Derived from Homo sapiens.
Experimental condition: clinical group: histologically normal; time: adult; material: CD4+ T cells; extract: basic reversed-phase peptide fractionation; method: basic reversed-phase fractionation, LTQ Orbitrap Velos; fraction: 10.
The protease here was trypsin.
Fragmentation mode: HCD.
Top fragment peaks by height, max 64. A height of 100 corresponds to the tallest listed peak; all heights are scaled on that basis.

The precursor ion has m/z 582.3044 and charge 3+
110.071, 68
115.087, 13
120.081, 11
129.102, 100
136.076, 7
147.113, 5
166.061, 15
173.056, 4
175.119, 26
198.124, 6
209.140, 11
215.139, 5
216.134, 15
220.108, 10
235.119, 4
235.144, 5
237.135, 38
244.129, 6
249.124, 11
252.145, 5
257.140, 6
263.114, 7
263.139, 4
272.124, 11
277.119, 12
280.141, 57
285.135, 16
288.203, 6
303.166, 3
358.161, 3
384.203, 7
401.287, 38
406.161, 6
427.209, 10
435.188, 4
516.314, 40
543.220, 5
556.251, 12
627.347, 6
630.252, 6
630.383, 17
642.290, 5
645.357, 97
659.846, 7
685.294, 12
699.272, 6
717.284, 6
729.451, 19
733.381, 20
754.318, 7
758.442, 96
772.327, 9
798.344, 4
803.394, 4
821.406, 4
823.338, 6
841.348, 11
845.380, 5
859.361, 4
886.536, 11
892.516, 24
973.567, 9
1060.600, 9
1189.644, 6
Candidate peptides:
- (carb)-VHFEESSKLEDLLR (prob. 99%)
PTMs: carbamylation on the N-terminus
Molecular formula: C76H121N21O26
Bond coverage: 12 of 13
From protein: X-ray repair cross-complementing protein 6 (XRCC6, P12956)
Location: 231-244
Protein's organism: Homo sapiens
Observed mass: 1743.891 Da
Assignments: 175.119 (y1), 288.203 (y2), 401.287 (y3), 516.314 (y4), 645.357 (y5), 758.442 (y6), 886.536 (y7), 973.567 (y8), 1060.600 (y9), 1189.644 (y10), 659.846 (y11^2), 733.381 (y12^2), 280.141 (b2), 427.209 (b3), 556.251 (b4), 685.294 (b5), 772.327 (b6), 859.361 (b7), 627.347 (y5-18), 754.318 (b6-18), 841.348 (b7-18), 115.087 (a1), 252.145 (a2), 198.124 (internal SK-18), 216.134 (internal SK), 249.124 (internal FE-28), 257.140 (internal HF-28), 277.119 (internal FE), 285.135 (internal HF), 303.166 (internal SSK), 358.161 (internal LED), 406.161 (internal FEE), 543.220 (internal HFEE), 110.071 (H immonium), 120.081 (F immonium)